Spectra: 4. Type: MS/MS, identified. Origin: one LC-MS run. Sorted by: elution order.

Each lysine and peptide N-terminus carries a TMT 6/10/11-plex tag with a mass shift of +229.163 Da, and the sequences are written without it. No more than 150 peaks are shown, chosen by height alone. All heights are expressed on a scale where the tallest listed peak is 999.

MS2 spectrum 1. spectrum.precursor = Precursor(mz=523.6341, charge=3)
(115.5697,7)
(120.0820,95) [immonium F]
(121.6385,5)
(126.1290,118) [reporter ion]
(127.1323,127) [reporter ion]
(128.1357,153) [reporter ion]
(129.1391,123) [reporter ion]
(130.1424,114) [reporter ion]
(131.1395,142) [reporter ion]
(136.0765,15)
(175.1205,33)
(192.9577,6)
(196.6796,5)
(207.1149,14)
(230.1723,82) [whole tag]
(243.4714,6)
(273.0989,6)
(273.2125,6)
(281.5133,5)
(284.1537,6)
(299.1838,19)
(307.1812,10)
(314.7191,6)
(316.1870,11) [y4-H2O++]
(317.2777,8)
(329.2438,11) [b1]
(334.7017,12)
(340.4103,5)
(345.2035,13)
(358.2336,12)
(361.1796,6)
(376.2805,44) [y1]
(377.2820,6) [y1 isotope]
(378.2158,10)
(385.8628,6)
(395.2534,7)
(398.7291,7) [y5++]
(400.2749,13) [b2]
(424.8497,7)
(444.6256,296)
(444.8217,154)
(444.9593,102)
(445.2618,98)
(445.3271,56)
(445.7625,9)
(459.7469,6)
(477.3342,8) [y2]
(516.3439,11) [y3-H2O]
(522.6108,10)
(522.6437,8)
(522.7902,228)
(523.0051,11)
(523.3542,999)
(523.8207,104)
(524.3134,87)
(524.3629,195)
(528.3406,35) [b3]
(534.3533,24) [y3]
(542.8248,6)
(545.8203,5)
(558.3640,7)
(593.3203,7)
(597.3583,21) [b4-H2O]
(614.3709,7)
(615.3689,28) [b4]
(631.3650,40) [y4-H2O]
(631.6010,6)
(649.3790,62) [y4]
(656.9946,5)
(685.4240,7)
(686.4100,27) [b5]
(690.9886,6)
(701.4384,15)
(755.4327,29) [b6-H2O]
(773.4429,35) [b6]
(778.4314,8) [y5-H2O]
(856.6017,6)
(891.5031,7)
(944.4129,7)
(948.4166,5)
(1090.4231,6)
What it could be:
1) VAQSASFN(deam)GTK - 0.90
Bond coverage: 10 of 10

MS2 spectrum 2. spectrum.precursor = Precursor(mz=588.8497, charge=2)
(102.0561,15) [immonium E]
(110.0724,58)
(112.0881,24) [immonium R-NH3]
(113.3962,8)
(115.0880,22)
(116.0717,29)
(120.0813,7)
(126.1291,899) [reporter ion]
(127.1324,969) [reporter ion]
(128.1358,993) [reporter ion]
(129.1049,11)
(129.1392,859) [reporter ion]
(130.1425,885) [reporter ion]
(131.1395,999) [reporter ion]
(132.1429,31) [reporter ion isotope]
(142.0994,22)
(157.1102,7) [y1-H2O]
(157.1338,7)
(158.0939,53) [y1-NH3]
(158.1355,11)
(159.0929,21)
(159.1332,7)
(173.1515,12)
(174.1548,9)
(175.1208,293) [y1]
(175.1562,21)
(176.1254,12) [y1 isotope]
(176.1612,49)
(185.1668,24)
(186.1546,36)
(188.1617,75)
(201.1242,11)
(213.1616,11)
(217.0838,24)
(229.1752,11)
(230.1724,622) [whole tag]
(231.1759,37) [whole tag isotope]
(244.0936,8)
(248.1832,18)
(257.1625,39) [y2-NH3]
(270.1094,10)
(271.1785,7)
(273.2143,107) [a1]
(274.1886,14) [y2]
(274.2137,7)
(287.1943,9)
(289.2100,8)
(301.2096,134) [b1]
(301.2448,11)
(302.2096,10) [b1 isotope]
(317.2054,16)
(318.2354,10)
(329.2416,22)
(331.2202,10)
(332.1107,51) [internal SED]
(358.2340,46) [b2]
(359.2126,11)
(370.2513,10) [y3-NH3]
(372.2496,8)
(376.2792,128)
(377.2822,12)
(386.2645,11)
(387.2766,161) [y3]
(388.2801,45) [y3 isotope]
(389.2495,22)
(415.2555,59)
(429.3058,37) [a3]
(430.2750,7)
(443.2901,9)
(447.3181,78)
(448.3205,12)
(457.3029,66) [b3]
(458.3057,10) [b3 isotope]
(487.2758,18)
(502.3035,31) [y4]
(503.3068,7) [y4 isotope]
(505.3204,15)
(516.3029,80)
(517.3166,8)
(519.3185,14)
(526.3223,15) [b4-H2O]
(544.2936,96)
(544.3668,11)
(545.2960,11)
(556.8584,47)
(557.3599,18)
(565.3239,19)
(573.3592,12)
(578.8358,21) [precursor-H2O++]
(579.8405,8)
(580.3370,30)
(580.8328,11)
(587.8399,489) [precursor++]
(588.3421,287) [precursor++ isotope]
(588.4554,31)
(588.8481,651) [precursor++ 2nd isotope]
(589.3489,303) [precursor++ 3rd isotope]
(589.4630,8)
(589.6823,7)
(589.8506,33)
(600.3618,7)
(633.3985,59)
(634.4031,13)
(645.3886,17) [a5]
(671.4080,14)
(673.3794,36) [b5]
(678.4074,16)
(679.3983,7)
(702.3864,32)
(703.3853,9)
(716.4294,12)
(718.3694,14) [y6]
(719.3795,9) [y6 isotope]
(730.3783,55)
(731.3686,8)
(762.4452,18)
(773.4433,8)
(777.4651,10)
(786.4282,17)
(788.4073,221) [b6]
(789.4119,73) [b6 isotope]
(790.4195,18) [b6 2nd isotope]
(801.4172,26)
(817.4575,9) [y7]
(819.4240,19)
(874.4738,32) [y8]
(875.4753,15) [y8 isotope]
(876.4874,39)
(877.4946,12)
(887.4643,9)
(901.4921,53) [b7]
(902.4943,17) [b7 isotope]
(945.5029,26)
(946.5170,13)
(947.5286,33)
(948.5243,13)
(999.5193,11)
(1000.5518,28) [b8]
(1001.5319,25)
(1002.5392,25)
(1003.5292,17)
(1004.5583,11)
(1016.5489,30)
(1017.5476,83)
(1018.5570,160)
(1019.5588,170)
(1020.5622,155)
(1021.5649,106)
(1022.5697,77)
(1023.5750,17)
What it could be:
1) AGVSEDLVR isolated at M+2 - 0.90
Bond coverage: 7 of 8

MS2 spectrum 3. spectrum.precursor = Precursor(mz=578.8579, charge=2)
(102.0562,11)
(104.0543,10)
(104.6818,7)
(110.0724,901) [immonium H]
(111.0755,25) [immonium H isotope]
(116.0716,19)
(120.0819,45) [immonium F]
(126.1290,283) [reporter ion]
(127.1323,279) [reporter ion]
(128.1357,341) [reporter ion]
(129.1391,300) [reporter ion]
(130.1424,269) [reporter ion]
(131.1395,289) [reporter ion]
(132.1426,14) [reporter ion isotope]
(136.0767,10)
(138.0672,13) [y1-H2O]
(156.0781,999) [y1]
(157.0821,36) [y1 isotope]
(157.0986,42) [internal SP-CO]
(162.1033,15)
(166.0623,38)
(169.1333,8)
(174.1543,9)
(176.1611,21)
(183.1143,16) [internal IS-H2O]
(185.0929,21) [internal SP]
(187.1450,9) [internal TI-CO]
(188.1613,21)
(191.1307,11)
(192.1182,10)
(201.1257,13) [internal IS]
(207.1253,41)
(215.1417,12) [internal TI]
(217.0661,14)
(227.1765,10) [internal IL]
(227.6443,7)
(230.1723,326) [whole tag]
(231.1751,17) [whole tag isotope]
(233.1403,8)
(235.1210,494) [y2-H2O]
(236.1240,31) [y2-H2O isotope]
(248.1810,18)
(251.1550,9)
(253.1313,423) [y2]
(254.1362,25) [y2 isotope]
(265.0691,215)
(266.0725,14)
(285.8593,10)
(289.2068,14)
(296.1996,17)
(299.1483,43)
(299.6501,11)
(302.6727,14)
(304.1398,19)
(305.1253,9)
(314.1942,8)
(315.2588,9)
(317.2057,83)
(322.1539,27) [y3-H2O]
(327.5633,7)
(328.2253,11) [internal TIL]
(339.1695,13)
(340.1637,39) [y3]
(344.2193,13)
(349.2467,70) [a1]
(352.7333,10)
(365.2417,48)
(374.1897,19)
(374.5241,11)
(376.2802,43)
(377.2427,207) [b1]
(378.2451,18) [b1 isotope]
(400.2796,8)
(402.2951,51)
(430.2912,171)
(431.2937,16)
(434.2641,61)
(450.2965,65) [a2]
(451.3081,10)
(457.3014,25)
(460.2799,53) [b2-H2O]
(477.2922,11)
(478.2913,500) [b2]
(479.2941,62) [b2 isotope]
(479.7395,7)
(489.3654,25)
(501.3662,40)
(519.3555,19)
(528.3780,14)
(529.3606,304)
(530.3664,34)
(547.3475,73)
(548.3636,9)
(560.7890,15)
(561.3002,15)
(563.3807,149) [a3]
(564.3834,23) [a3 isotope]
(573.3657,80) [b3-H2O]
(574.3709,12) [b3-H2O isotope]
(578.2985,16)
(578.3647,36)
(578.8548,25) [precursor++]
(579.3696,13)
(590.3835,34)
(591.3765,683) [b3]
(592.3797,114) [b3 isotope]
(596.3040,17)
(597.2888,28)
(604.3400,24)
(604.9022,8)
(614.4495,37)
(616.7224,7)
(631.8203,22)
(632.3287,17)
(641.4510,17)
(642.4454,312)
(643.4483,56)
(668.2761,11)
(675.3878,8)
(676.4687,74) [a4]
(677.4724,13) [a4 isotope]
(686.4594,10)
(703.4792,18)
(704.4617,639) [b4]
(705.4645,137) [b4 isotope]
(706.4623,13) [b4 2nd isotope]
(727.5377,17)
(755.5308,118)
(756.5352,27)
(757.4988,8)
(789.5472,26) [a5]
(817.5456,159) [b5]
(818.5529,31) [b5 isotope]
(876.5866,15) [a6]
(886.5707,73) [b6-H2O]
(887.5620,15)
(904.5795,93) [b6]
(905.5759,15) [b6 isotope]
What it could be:
1) FTILISPH - 0.99
Bond coverage: 7 of 7

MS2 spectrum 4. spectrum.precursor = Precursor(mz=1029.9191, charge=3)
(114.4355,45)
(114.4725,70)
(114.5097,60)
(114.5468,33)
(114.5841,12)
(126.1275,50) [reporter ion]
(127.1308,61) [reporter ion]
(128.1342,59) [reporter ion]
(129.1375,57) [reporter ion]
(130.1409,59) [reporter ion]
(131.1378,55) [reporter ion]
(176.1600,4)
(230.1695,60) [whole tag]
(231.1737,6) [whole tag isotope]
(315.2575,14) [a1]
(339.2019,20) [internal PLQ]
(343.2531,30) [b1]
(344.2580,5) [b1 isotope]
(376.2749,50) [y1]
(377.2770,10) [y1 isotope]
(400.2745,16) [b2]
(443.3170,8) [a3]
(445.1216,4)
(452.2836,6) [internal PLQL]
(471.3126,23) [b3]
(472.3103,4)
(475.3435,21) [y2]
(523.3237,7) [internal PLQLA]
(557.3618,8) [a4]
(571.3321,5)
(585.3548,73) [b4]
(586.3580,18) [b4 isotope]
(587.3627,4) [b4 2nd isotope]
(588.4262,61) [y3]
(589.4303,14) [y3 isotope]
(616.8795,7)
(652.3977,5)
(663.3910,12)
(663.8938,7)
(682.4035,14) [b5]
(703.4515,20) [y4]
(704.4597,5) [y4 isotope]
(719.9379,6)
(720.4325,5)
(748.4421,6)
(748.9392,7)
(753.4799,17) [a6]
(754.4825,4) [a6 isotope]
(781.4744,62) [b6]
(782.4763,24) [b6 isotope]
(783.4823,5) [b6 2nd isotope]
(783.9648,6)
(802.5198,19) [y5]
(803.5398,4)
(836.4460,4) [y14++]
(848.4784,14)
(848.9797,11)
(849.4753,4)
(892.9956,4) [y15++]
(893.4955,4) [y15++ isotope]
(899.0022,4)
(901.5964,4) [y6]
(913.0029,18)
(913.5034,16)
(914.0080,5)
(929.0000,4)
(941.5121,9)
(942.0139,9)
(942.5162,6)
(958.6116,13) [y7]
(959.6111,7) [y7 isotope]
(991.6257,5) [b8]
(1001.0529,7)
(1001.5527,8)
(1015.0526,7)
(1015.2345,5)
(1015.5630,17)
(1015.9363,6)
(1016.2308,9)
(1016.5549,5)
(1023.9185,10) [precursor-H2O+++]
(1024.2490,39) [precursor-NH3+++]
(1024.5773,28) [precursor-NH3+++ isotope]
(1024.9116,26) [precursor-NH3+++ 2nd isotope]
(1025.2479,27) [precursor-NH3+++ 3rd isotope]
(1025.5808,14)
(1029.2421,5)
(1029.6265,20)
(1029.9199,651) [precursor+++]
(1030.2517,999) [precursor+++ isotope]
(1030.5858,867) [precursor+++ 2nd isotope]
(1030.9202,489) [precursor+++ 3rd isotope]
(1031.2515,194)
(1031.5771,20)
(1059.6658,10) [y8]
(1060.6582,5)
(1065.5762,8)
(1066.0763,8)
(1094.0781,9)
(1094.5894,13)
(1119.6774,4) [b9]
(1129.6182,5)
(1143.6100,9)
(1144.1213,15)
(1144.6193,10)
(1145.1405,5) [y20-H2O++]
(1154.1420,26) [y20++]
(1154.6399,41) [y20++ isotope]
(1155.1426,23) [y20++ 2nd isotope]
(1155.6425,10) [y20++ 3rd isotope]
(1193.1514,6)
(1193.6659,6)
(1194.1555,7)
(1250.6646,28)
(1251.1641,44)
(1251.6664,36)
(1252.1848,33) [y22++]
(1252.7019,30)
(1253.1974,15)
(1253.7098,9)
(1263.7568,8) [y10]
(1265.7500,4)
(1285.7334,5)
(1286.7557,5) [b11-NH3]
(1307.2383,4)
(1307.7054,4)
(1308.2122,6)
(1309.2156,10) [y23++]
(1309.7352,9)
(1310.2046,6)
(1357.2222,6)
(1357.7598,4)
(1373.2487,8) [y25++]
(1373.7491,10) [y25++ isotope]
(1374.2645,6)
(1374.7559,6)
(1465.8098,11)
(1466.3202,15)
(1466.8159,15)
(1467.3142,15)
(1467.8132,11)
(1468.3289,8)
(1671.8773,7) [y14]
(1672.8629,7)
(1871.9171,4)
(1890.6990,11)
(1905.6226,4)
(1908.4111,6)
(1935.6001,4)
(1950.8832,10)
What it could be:
1) LGANPVPLQLAIGAEEGFTGVVDLVK and a sodium ion in place of a proton (+21.982 Da), position not fixed by the fragments - 0.90

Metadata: Enzymatic digestion was performed using trypsin. How were the ions fragmented? By HCD.